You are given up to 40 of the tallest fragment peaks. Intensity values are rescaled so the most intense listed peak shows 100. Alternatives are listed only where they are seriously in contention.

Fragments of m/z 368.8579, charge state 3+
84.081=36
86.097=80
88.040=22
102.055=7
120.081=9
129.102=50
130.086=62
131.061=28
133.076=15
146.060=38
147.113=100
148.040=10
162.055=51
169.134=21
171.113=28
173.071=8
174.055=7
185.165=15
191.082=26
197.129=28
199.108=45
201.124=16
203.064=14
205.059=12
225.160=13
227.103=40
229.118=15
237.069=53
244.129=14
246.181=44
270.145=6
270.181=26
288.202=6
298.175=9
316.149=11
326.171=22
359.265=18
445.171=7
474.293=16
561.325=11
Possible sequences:
- VPEW[Dioxidation]SDLVK | fairly high
Modified residues: dioxidation on W4
Calculated monoisotopic mass: 1103.5499 Da
Precursor mass error: +1.8 ppm
Matched intensity: 52%
Backbone bonds with an ion: 7 of 8
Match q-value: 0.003
Taxon: Caenorhabditis elegans
Matched peaks:
m/z 84.081: Imm-K-NH3
m/z 86.097: Imm-L/I
m/z 88.040: Imm-D
m/z 102.055: Imm-E
m/z 129.102: y1-H2O
m/z 130.086: y1-NH3
m/z 147.113: y1
m/z 169.134: a2
m/z 197.129: b2
m/z 246.181: y2
m/z 298.175: a3
m/z 316.149: SDL internal
m/z 326.171: b3
m/z 359.265: y3
m/z 445.171: PEW[Dioxidation] internal
m/z 474.293: y4
m/z 561.325: y5

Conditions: Organisms in this study: Caenorhabditis elegans and Homo sapiens. Proteins were digested with trypsin. Fragmentation was carried out by HCD, with Q Exactive HF as the instrument.